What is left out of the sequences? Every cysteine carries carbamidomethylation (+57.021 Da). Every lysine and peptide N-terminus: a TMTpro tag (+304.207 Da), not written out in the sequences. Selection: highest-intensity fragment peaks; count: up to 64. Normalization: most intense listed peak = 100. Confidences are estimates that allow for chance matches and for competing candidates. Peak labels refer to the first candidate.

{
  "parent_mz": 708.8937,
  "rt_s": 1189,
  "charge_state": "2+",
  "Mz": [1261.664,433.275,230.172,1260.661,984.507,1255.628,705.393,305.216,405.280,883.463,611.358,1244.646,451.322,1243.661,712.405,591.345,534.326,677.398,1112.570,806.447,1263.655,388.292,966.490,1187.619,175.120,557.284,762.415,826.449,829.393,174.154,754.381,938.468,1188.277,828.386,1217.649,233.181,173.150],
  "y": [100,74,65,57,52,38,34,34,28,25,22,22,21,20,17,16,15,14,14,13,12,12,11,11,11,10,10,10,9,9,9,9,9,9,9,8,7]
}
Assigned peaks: [(451.32, "y1"), (611.36, "y2"), (712.41, "y3"), (826.45, "y4"), (883.46, "y5"), (984.51, "y6"), (433.28, "b1"), (534.33, "b2"), (591.35, "b3"), (705.39, "b4"), (806.45, "b5"), (966.49, "y6-H2O"), (405.28, "a1"), (677.40, "a4"), (305.22, "tag ion")]
Likeliest peptide: QTGNTCK
Certainty: 0.99
Monoisotopic mass: 1415.7688 Da
Cleavages seen: 6 of 6
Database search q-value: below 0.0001
From protein: Synaptophysin (Syp, Q62277)
Location: 186-192
Taxon: Mus musculus
Order taken from the database: none

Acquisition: Taxon: Mus musculus. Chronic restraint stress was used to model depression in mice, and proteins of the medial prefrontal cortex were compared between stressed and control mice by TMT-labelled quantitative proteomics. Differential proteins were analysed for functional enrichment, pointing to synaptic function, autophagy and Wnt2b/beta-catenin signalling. Sample conditions: material: medial prefrontal cortex. Protein cleavage by trypsin. Acquisition was done on Orbitrap Fusion Lumos.